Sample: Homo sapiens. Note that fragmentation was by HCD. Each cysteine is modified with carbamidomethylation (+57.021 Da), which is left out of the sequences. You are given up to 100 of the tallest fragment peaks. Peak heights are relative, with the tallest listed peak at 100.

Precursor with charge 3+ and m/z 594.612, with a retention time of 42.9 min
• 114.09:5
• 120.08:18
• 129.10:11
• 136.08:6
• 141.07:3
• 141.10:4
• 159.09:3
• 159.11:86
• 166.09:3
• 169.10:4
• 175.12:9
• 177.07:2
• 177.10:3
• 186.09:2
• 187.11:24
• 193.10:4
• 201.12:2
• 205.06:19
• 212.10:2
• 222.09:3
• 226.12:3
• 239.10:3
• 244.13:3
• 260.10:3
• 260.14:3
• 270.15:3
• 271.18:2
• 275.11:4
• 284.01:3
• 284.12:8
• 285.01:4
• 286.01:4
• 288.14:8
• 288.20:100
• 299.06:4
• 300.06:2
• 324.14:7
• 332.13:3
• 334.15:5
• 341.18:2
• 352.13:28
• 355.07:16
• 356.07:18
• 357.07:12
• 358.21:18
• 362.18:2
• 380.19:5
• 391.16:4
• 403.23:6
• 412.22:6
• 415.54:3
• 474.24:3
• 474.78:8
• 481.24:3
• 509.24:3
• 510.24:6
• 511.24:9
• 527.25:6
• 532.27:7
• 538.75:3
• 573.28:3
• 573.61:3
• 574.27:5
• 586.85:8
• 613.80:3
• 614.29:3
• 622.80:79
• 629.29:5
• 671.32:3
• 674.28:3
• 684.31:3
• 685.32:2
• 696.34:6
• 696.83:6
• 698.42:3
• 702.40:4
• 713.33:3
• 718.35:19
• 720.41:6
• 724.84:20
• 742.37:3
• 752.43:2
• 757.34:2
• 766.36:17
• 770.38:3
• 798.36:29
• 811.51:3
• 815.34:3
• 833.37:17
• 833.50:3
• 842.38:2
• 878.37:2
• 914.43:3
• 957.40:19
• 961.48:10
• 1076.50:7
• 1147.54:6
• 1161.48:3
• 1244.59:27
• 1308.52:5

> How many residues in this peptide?
Length: 15 residues.

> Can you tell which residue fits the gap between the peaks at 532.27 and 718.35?
A residue mass of 186.08, that of tryptophan (W), matches the observed gap of 186.08.

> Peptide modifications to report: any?
Yes; oxidation on M3.

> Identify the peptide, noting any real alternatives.
SVM[Oxidation]GFPADKDWEDIR
P(correct): 99%

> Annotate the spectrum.
120.08: immonium F; 159.09: immonium W; 159.11: a2+; 169.10: b2-H2O+; 175.12: y1+; 177.07: internal M[Oxidation]G-CO; 187.11: b2+; 205.06: internal M[Oxidation]G; 244.13: internal DK; 270.15: b3-CH4SO+; 271.18: y2-NH3+; 284.12: internal PAD; 288.20: y2+; 352.13: internal M[Oxidation]GF; 391.16: b4+; 403.23: y3+; 412.22: internal PADK; 474.24: b5-CH4SO+; 481.24: y7++; 527.25: internal PADKD; 532.27: y4+; 538.75: y8++; 573.28: prec-CH4SO+++; 573.61: prec-CH4SO+++ isotope; 574.27: y9++; 613.80: y10-H2O++; 614.29: y10-H2O++ isotope; 622.80: y10++; 696.34: y11++; 696.83: y11++ isotope; 713.33: internal PADKDW; 718.35: y5+; 724.84: y12++; 766.36: y13-CH4SO++; 798.36: y13++; 961.48: y7+; 1076.50: y8+; 1147.54: y9+; 1244.59: y10+